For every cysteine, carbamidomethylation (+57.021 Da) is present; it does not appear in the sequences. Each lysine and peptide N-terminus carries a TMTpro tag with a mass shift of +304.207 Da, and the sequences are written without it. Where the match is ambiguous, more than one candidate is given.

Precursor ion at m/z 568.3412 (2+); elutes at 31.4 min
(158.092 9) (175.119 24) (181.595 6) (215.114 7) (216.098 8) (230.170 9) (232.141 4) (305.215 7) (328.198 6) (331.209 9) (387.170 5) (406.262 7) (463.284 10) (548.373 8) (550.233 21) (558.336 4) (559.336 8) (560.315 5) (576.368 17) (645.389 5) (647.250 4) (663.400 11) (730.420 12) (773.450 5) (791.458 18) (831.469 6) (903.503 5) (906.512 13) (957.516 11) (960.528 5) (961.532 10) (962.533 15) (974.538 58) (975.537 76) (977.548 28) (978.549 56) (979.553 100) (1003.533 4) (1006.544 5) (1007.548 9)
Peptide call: TGLSQLGR
ID confidence: near certain
Modified residues: only the fixed ones
Formula: C42[13C]7H87N13[15N]2O15
Theoretical neutral mass: 1134.6682 Da
Error: -0.3 ppm
Backbone bonds with an ion: 7 of 7
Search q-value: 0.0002
Protein match: Phosphoenolpyruvate carboxykinase, cytosolic [GTP] (Pck1, Q9Z2V4)
Residues: 108-115
Observed mass: 1134.668 Da
Residues the ladder does not order: none
Peak assignments: y1-NH3 (158.09); y1 (175.12); y2-NH3 (215.11); y2 (232.14); whole tag (305.22); y3-NH3 (328.20); b1 (406.26); b2 (463.28); a3 (548.37); precursor-H2O++ (559.34); y5 (560.32); b3 (576.37); b4-H2O (645.39); b4 (663.40); y7 (730.42); b5-H2O (773.45); b5 (791.46)

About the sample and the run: Taxonomy: Mus musculus. Experimental condition: material: liver; mixed channels: liver from 8 mouse strains (129S1/SvImJ, A/J, C57BL/6J, CAST/EiJ, NOD/ShiLtJ, NZO/HlLtJ, PWK/PhJ, WSB/EiJ). Digestion of the proteins employed trypsin. The mass spectrometer used was Orbitrap Eclipse, with HCD as the fragmentation method.